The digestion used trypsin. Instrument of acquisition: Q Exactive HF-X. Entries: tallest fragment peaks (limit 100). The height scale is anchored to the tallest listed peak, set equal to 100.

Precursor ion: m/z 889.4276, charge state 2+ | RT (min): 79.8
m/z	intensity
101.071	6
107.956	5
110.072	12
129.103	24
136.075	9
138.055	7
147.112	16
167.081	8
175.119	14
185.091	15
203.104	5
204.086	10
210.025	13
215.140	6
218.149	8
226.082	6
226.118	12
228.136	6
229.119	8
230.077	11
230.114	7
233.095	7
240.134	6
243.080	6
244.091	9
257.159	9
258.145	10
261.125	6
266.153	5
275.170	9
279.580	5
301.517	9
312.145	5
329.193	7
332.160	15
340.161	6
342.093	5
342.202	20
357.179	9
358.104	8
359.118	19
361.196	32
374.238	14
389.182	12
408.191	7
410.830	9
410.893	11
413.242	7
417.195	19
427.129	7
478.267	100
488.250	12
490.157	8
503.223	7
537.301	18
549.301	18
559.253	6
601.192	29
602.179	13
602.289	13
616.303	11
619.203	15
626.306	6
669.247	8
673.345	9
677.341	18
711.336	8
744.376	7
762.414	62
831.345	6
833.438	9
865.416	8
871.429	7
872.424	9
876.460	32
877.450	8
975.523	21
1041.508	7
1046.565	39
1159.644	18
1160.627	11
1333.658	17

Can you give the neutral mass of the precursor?
1776.841 Da = 2 × (m/z − 1.00728).

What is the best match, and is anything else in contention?
EMDNEIAVNPQYVQK
ID confidence: 0.99

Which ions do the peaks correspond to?
Imm-Q 101.07, y1-H2O+ 129.10, Imm-Y 136.08, y1+ 147.11, a2+ 233.10, b2-H2O+ 243.08, y2-H2O+ 257.16, y2-NH3+ 258.15, y2+ 275.17, NPQ internal 340.16, NEI internal 357.18, b3-H2O+ 358.10, DNE internal 359.12, y3+ 374.24, PQY internal 389.18, EIAV internal 413.24, PQYV internal 488.25, b4+ 490.16, NPQY internal 503.22, y4+ 537.30, b5-H2O+ 601.19, b5-NH3+ 602.18, PQYVQ internal 616.30, b5+ 619.20, y6+ 762.41, y7+ 876.46, y8+ 975.52, y9+ 1046.57, y10+ 1159.64

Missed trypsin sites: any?
The peptide contains none.

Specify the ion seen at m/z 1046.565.
The peak at m/z 1046.565 is y9+: the last 9 residues (AVNPQYVQK), charge 1+.